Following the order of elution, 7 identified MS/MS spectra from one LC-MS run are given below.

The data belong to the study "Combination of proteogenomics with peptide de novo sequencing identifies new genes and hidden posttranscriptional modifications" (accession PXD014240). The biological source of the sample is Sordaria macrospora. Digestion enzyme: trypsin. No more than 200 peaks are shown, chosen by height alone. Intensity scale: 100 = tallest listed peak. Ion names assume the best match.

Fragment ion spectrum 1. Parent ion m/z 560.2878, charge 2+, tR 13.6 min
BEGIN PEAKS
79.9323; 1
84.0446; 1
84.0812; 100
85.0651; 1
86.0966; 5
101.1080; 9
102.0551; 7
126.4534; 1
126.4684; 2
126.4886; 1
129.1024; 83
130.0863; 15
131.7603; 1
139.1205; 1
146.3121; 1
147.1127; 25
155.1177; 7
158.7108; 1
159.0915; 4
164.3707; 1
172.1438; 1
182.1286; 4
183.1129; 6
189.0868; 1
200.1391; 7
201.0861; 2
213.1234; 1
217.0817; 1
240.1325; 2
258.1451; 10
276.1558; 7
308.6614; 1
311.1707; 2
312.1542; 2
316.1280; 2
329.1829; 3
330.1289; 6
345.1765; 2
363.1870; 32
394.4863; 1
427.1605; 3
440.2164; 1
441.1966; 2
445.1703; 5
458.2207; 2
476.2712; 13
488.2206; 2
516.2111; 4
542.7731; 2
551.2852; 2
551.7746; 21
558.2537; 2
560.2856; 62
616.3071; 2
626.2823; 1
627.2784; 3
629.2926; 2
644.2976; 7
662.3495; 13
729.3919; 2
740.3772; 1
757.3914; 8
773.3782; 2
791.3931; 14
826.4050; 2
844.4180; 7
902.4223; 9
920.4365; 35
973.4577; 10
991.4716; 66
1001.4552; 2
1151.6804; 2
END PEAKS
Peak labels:
84.0446,E-H2O immonium
84.0812,K-NH3 immonium
86.0966,L/I immonium
101.1080,a(1)
102.0551,E immonium
129.1024,y(1)-H2O
130.0863,y(1)-NH3
147.1127,y(1)
159.0915,W immonium
172.1438,a(2)
182.1286,b(2)-H2O
183.1129,b(2)-NH3
189.0868,internal-SE-CO
200.1391,b(2)
201.0861,internal-AE
217.0817,internal-SE
258.1451,y(2)-H2O
276.1558,y(2)
311.1707,b(3)-H2O
312.1542,b(3)-NH3
316.1280,internal-EW
329.1829,b(3)
330.1289,internal-AEE
345.1765,y(3)-H2O
363.1870,y(3)
427.1605,internal-EEW-H2O
440.2164,b(4)-H2O
441.1966,b(4)-NH3
445.1703,internal-EEW
458.2207,b(4)
476.2712,y(4)
516.2111,internal-AEEW
551.2852,precursor-H2O 2+
551.7746,precursor-NH3 2+
558.2537,internal-EEWL
560.2856,precursor 2+
616.3071,a(5)
627.2784,b(5)-NH3
644.2976,b(5)
662.3495,y(5)
729.3919,a(6)
757.3914,b(6)
773.3782,y(6)-H2O
791.3931,y(6)
826.4050,b(7)-H2O
844.4180,b(7)
902.4223,y(7)-H2O
920.4365,y(7)
973.4577,b(8)
991.4716,y(8)
Rank 1: KAEEWLSEK
Certainty: 99%
Calculated monoisotopic mass: 1118.5608 Da; Backbone bonds with an ion: 8 of 8; Protein: Alanine--tRNA ligase (ALA1, A0A8S8ZG11)

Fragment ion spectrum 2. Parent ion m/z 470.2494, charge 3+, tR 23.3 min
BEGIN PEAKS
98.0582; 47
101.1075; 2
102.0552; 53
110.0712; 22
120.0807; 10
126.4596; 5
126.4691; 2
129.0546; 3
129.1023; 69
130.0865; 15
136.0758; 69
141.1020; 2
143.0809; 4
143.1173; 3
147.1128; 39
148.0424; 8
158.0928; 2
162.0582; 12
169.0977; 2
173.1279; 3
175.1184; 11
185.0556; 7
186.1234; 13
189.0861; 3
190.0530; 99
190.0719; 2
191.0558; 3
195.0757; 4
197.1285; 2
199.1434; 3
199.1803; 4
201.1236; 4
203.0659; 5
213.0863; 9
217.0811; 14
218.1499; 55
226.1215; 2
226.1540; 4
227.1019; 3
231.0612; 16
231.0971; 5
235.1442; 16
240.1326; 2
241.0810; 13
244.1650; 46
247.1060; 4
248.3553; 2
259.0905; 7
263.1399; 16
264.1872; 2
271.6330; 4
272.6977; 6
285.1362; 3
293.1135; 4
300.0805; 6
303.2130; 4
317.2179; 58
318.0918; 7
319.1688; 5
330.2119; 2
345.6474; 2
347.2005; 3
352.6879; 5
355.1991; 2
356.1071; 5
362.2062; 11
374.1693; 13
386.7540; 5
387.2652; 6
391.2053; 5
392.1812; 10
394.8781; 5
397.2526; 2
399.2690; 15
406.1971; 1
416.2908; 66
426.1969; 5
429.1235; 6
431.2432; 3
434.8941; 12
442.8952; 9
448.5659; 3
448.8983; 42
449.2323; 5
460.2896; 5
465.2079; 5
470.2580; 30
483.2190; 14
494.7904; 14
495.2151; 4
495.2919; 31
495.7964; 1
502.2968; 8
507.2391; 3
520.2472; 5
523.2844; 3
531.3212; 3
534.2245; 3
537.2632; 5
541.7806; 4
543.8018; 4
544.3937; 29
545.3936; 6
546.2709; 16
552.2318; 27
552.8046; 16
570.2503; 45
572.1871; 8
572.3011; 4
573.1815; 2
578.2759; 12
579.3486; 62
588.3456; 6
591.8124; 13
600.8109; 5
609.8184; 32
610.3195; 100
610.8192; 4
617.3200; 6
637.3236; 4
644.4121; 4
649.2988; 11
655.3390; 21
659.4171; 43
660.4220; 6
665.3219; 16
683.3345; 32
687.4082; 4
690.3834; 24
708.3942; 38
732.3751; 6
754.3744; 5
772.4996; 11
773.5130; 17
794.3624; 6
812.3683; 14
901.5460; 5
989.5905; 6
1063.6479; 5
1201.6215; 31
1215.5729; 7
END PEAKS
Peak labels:
101.1075,K immonium
102.0552,a(1)
129.1023,y(1)-H2O
130.0865,y(1)-NH3
136.0758,Y immonium
147.1128,y(1)
201.1236,y(2)-NH3
218.1499,y(2)
231.0971,a(2)
241.0810,b(2)-H2O
259.0905,b(2)
317.2179,y(3)
362.2062,internal-YVV
374.1693,internal-EYV-H2O
392.1812,internal-EYV
406.1971,internal-IEY
416.2908,y(4)
426.1969,b(4)-H2O
483.2190,b(5)-H2O
570.2503,b(6)-H2O
579.3486,y(5)
683.3345,b(7)-H2O
690.3834,y(6)-H2O
708.3942,y(6)
812.3683,b(8)-H2O
Rank 1: EEGKGSIEYVVAK
Certainty: 99%
Calculated monoisotopic mass: 1407.7246 Da; Backbone bonds with an ion: 7 of 12; Protein: Methyltransferase domain-containing protein (SMACR_06587, A0A8S9A1K3)

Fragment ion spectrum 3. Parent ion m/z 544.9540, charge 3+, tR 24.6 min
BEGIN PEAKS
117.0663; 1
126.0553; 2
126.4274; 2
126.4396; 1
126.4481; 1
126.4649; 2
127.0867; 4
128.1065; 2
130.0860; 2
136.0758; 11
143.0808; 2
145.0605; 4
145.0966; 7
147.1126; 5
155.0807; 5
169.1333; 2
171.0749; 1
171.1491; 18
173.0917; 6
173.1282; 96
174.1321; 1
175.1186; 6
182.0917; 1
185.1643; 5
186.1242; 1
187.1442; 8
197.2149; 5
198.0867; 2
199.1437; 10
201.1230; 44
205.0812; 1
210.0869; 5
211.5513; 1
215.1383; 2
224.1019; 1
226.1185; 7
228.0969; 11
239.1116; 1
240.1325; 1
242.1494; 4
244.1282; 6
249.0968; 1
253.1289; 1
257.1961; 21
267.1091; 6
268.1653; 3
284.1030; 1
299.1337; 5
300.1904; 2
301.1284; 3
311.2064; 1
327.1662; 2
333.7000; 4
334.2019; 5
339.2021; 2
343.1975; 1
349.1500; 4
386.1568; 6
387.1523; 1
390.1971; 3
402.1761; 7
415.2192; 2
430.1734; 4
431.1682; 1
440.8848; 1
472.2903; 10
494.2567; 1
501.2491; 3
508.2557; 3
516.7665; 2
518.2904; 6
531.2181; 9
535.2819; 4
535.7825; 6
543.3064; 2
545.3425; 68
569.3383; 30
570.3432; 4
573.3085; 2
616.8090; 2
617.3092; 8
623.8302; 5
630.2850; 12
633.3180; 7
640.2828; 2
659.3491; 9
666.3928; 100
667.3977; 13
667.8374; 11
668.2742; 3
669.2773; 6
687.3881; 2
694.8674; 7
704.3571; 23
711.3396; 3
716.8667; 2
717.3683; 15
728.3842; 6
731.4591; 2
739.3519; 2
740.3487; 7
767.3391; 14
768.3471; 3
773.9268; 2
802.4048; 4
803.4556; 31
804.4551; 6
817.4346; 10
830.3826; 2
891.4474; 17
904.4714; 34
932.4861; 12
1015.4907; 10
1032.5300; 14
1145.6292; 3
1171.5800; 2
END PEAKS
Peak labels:
136.0758,Y immonium
173.1282,a(2)
174.1321,a(2) 13C
175.1186,y(1)
201.1230,b(2)
239.1116,internal-HE-CO
249.0968,internal-HE-H2O
267.1091,internal-HE
300.1904,b(3)
301.1284,internal-YH
333.7000,y(6) 2+
402.1761,internal-TYH
430.1734,internal-YHE
472.2903,y(4)
531.2181,internal-TYHE
535.2819,y(9) 2+
569.3383,y(5)
570.3432,y(5) 13C
616.8090,y(10) 2+
666.3928,y(6)
667.3977,y(6) 13C
716.8667,y(12) 2+
803.4556,y(7)
804.4551,y(7) 13C
932.4861,y(8)
Rank 1: SLVTYHEHPPPLSR
Certainty: 99%
Calculated monoisotopic mass: 1631.8420 Da; Backbone bonds with an ion: 10 of 13; Protein: Phosphotransferase (SMACR_05818, A0A8S8ZJH6)
Likely also present: GSTAATIQSIADKNEK (3+), giving b(2) 145.0605, y(1) 147.1126, y(3) 390.1971, y(4) 518.2904, y(5) 633.3180, y(6) 704.3571, y(7) 817.4346, y(8) 904.4714, y(9) 1032.5300

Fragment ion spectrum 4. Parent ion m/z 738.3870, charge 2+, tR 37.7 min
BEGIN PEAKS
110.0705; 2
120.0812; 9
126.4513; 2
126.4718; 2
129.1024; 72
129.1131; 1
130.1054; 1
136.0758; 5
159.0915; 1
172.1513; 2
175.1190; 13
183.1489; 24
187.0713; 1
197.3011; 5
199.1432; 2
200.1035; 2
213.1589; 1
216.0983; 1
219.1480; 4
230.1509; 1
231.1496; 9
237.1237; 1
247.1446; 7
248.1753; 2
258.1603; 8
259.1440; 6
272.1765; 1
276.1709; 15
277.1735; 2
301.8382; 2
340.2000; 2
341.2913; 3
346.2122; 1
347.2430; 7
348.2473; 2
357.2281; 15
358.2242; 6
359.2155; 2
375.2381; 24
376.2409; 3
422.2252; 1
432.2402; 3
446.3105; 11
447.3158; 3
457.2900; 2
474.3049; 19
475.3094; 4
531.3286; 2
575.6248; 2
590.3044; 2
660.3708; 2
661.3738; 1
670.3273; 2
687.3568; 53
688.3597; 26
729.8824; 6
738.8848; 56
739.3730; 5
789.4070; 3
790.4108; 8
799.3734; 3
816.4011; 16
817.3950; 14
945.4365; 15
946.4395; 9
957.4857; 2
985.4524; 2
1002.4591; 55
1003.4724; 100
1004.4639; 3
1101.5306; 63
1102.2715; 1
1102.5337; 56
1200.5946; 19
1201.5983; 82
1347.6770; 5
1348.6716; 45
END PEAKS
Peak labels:
120.0812,F immonium
129.1131,R immonium
159.0915,W immonium
175.1190,y(1)
187.0713,internal-GE
199.1432,internal-VV
219.1480,internal-FV-CO
247.1446,internal-FV
248.1753,a(2)
258.1603,b(2)-H2O
259.1440,b(2)-NH3
276.1709,b(2)
277.1735,b(2) 13C
346.2122,internal-FVV
347.2430,a(3)
348.2473,a(3) 13C
357.2281,b(3)-H2O
375.2381,b(3)
376.2409,b(3) 13C
432.2402,y(3)
446.3105,a(4)
447.3158,a(4) 13C
474.3049,b(4)
475.3094,b(4) 13C
531.3286,b(5)
590.3044,y(5)
660.3708,b(6)
661.3738,b(6) 13C
670.3273,y(6)-NH3
687.3568,y(6)
688.3597,y(6) 13C
729.8824,precursor-NH3 2+
789.4070,b(7)
799.3734,y(7)-NH3
816.4011,y(7)
945.4365,y(8)
946.4395,y(8) 13C
1002.4591,y(9)
1101.5306,y(10)
1102.5337,y(10) 13C
1200.5946,y(11)
1347.6770,y(12)
Rank 1: KFVVGEEPGTWAR
Certainty: 99%
Calculated monoisotopic mass: 1474.7569 Da; Backbone bonds with an ion: 10 of 12; Protein: Serine-threonine kinase receptor-associated protein (SMACR_01566, A0A8S8ZWS6)

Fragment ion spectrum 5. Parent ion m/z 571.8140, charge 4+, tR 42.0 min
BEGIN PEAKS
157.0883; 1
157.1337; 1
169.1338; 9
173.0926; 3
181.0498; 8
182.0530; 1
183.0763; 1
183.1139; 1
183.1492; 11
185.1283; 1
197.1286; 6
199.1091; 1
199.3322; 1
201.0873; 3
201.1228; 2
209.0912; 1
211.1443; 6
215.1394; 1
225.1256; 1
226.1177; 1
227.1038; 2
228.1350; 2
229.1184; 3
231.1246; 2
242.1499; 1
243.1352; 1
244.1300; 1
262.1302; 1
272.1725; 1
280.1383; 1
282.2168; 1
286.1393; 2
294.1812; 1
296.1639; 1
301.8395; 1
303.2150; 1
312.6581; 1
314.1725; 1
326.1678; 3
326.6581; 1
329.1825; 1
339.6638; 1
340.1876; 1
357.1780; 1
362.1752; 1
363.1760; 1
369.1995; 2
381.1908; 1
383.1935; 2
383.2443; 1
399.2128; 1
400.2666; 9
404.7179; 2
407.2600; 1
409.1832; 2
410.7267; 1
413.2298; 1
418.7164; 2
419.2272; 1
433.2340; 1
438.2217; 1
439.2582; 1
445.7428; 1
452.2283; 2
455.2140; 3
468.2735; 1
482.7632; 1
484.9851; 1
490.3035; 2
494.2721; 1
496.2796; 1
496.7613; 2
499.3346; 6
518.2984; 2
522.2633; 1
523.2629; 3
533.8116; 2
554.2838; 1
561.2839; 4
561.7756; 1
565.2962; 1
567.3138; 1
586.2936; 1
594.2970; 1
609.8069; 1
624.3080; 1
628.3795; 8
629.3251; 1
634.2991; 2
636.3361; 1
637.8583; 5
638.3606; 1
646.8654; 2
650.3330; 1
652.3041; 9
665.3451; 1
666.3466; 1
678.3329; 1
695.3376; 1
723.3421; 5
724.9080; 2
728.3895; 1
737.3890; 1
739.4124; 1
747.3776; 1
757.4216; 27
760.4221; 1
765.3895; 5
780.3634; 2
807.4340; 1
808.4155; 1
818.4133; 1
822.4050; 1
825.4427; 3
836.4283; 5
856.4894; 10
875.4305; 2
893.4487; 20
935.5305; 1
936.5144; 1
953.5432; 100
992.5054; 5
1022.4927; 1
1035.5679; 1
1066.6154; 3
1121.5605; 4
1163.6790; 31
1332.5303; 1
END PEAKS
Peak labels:
157.1337,internal-LA-CO
169.1338,internal-PV-CO
173.0926,internal-AE-CO
183.0763,internal-AE-H2O
183.1492,internal-PL-CO
185.1283,internal-LA
197.1286,internal-PV
201.0873,internal-AE
201.1228,internal-VE-CO
211.1443,internal-PL
215.1394,internal-EL-CO
225.1256,internal-EL-H2O
226.1177,b(2)-H2O
227.1038,b(2)-NH3
228.1350,internal-AGV
229.1184,internal-VE
242.1499,internal-LAG
243.1352,internal-EL
244.1300,b(2)
280.1383,internal-HAA
286.1393,internal-GVE
303.2150,y(2)
314.1725,internal-AEL
326.6581,b(6) 2+
340.1876,internal-EPL
357.1780,internal-AGVE
381.1908,b(3)
383.1935,internal-GVEP
383.2443,y(3)-NH3
400.2666,y(3)
409.1832,internal-HAAE
418.7164,b(8) 2+
438.2217,b(9)-H2O 2+
439.2582,internal-VEPL
452.2283,b(4)
455.2140,internal-PVEE
468.2735,y(8)-H2O 2+
496.7613,b(10) 2+
499.3346,y(4)
523.2629,b(5)
533.8116,y(9) 2+
554.2838,internal-PVEEV
561.2839,b(11) 2+
567.3138,precursor-H2O 4+
609.8069,b(12) 2+
624.3080,a(6)
628.3795,y(5)
634.2991,b(6)-H2O
637.8583,y(11)-H2O 2+
638.3606,y(11)-H2O 2+ 13C
646.8654,y(11) 2+
652.3041,b(6)
724.9080,y(13) 2+
739.4124,y(6)-H2O
747.3776,b(7)-H2O
757.4216,y(6)
760.4221,y(14) 2+
765.3895,b(7)
818.4133,b(8)-H2O
836.4283,b(8)
856.4894,y(7)
875.4305,b(9)-H2O
893.4487,b(9)
935.5305,y(8)-H2O
936.5144,y(8)-NH3
953.5432,y(8)
1121.5605,b(11)
1163.6790,y(10)
Rank 1: DKHAAELAGVEPLPVEEVPRK
Certainty: 99%
Calculated monoisotopic mass: 2283.2223 Da; Backbone bonds with an ion: 18 of 20; Protein: lysine--tRNA ligase (SMACR_01083, A0A8S8ZWU0)

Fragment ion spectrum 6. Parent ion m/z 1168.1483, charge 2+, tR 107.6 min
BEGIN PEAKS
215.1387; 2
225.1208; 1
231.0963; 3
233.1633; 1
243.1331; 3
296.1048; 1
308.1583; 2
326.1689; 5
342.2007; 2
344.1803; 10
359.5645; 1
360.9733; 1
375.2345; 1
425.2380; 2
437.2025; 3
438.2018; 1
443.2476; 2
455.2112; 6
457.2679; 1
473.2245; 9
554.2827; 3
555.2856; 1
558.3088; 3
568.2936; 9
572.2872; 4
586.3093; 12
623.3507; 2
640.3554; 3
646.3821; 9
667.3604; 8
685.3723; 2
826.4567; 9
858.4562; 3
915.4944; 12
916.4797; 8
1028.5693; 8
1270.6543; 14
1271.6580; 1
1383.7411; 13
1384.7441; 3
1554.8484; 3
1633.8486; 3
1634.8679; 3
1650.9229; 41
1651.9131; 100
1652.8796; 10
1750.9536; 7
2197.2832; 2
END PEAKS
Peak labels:
215.1387,a(2)
225.1208,b(2)-H2O
231.0963,internal-TE
243.1331,b(2)
326.1689,b(3)-H2O
342.2007,internal-ELV
344.1803,b(3)
375.2345,y(3)
443.2476,internal-TELV
455.2112,b(4)-H2O
473.2245,b(4)
558.3088,a(5)
568.2936,b(5)-H2O
586.3093,b(5)
623.3507,internal-PGILNQ
646.3821,y(6)
667.3604,b(6)-H2O
685.3723,b(6)
858.4562,y(8)
915.4944,y(9)
1028.5693,y(10)
1270.6543,y(12)
1271.6580,y(12) 13C
1383.7411,y(13)
1384.7441,y(13) 13C
1650.9229,y(16)
Rank 1: ELTELVPGILNQLGPDSLASLR
Certainty: 99%
Calculated monoisotopic mass: 2334.2795 Da; Backbone bonds with an ion: 12 of 21; Protein: Nascent polypeptide-associated complex subunit beta (SMACR_02877, A0A8S8ZTW5)

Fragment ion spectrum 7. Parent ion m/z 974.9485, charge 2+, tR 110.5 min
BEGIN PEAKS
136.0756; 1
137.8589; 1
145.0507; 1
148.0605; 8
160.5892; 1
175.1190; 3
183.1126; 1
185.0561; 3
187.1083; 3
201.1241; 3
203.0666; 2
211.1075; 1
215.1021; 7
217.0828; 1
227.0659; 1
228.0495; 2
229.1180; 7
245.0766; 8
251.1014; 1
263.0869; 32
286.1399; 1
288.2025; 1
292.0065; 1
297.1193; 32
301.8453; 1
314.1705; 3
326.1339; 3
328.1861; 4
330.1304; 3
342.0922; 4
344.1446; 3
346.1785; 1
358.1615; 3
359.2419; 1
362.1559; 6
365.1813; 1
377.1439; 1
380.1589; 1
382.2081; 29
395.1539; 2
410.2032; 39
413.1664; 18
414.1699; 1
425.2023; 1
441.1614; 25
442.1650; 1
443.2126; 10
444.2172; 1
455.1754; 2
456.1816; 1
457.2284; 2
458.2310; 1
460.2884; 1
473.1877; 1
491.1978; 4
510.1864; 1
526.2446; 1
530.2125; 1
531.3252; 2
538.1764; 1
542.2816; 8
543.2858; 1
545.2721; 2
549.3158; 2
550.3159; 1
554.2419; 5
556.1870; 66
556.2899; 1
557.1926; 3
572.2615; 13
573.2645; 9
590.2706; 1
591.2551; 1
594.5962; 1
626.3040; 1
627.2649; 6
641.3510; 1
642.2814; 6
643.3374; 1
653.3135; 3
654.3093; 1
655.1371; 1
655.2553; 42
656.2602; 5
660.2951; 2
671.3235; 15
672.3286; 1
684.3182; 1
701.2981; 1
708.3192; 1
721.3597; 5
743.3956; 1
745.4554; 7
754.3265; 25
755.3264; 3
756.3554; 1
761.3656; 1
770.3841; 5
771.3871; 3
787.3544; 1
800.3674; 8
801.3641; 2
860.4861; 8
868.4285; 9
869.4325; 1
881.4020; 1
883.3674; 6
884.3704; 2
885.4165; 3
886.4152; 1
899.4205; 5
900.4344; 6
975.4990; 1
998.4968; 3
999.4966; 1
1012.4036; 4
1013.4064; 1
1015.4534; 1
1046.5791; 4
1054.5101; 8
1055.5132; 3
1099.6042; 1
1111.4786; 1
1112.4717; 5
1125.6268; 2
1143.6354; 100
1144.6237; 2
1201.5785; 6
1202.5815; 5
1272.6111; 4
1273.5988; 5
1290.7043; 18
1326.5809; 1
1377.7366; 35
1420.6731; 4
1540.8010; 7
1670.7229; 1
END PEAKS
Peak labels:
175.1190,y(1)
286.1399,b(3)
530.2125,b(5)
549.3158,y(4)
550.3159,y(4) 13C
721.3597,y(6)
868.4285,y(7)
869.4325,y(7) 13C
1054.5101,y(8)
1055.5132,y(8) 13C
1201.5785,y(9)
1202.5815,y(9) 13C
1272.6111,y(10)
Rank 1: IGDEDFAFWFGDLNFR
Certainty: 90%
Calculated monoisotopic mass: 1947.8792 Da; Backbone bonds with an ion: 9 of 15; Protein: Inositol polyphosphate-related phosphatase domain-containing protein (SMACR_02726, A0A8S8ZZU0)